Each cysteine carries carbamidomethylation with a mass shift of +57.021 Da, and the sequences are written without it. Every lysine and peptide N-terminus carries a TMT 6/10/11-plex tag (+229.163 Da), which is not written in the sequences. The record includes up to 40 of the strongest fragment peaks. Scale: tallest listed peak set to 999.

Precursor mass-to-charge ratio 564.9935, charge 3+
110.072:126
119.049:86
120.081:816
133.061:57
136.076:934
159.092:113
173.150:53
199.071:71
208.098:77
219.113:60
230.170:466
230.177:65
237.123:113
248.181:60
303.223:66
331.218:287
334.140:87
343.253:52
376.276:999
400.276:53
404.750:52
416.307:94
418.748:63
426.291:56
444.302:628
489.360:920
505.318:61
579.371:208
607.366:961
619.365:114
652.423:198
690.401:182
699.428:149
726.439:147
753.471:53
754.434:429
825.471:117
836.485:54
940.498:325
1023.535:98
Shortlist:
1) TLYFADTYLK | 99%
Modifications: only the fixed ones; Chemical formula: C76[13C]8H127N13[15N]2O21; Theoretical neutral mass: 1691.9540 Da; Precursor mass error: +2.8 ppm; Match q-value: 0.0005; Measured neutral mass: 1691.959 Da; Order not fixed by the main ion series: none
Annotated peaks:
110.072:126 [unknown]
119.049:86 [unknown]
120.081:816 [imm F]
133.061:57 [unknown]
136.076:934 [imm Y]
159.092:113 [unknown]
173.150:53 [unknown]
199.071:71 [unknown]
208.098:77 [unknown]
219.113:60 [FA internal]
230.170:466 [intact tag]
230.177:65 [unknown]
237.123:113 [unknown]
248.181:60 [unknown]
303.223:66 [a1]
331.218:287 [b1]
334.140:87 [FAD internal]
343.253:52 [unknown]
376.276:999 [y1]
400.276:53 [unknown]
404.750:52 [unknown]
416.307:94 [a2]
418.748:63 [unknown]
426.291:56 [b2-H2O]
444.302:628 [b2]
489.360:920 [y2]
505.318:61 [unknown]
579.371:208 [a3]
607.366:961 [b3]
619.365:114 [unknown]
652.423:198 [y3]
690.401:182 [unknown]
699.428:149 [unknown]
726.439:147 [a4]
753.471:53 [y4]
754.434:429 [b4]
825.471:117 [b5]
836.485:54 [unknown]
940.498:325 [b6]
1023.535:98 [b7-H2O]

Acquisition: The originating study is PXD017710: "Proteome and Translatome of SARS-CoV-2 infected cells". The sample is from Homo sapiens. Human cells were infected with SARS-CoV-2 and their proteome and translatome were profiled at 2, 6, 10 and 24 hours after infection. Samples were multiplexed with TMT labelling, with a bridge channel of control sample, and the pooled multiplex was fractionated by high-pH reversed-phase chromatography. Recorded for this sample: run type: fraction series; material: cells; fraction: 6. The peptides result from digestion with trypsin. Run on Q Exactive HF, fragmented with HCD.